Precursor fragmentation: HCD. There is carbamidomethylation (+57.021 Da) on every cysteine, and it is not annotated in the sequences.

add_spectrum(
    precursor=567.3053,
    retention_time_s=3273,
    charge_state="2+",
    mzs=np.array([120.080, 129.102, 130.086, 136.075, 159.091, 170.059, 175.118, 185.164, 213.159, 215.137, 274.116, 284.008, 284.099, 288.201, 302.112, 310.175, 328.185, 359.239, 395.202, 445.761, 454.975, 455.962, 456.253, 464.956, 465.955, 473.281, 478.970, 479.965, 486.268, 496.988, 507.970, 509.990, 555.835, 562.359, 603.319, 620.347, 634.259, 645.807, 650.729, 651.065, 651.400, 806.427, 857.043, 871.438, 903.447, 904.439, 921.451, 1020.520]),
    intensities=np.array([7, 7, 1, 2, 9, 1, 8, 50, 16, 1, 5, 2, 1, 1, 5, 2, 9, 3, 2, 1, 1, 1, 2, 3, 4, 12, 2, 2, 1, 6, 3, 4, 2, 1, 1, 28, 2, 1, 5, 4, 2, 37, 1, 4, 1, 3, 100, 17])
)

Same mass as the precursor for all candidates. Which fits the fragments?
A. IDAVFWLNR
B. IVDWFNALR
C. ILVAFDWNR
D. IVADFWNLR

Pick B, IVDWFNALR. How many b and y ions match? 2 for A, 10 for B, 2 for C and 5 for D.

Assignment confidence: confident, 99%
Fragment annotation:
m/z 175.118: y1
m/z 288.201: y2
m/z 359.239: y3
m/z 473.281: y4
m/z 620.347: y5
m/z 806.427: y6
m/z 921.451: y7
m/z 1020.520: y8
m/z 213.159: b2
m/z 328.185: b3
m/z 456.253: y4-NH3
m/z 603.319: y5-NH3
m/z 395.202: y6-NH3 2+
m/z 903.447: y7-H2O
m/z 310.175: b3-H2O
m/z 185.164: a2
m/z 274.116: internal DW-CO
m/z 302.112: internal DW
m/z 120.080: Imm-F
m/z 159.091: Imm-W